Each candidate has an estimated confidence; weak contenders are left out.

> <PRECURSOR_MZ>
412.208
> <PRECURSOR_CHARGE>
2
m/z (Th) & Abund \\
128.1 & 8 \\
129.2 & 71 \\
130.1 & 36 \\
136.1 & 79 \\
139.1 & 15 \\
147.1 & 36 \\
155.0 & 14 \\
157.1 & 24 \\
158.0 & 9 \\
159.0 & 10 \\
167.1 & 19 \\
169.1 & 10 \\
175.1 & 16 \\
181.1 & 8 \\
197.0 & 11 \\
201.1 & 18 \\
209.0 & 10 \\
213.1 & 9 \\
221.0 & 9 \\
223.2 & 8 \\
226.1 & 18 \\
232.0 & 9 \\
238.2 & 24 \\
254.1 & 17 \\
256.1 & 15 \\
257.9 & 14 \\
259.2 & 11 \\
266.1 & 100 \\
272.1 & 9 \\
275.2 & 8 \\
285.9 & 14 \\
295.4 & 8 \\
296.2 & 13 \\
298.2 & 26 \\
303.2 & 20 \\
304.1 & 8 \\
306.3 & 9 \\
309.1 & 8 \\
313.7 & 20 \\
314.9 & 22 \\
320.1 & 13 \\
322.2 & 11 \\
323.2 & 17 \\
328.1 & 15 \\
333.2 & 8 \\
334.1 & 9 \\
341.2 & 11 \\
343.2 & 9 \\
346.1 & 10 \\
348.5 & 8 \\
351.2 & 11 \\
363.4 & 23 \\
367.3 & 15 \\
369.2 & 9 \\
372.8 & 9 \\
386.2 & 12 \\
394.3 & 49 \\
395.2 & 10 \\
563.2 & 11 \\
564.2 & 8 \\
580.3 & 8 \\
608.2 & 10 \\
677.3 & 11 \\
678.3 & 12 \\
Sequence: KGAAT(ph)PAK (low, 50%) or KT(ph)GAAPAK (very low, 20%) or another sequence or form (very low, 30%)
Another sequence also explains some of the peaks.
Ions assigned, taking the likeliest candidate: 147.1 = y1, 328.1 = b4, 677.3 = b7, 129.2 = y1-H2O, 169.1 = b2-NH3

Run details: The biological source of the sample is Mus musculus. Recorded on Orbitrap Fusion Lumos. Fragment m/z values are accurate only to about 0.5.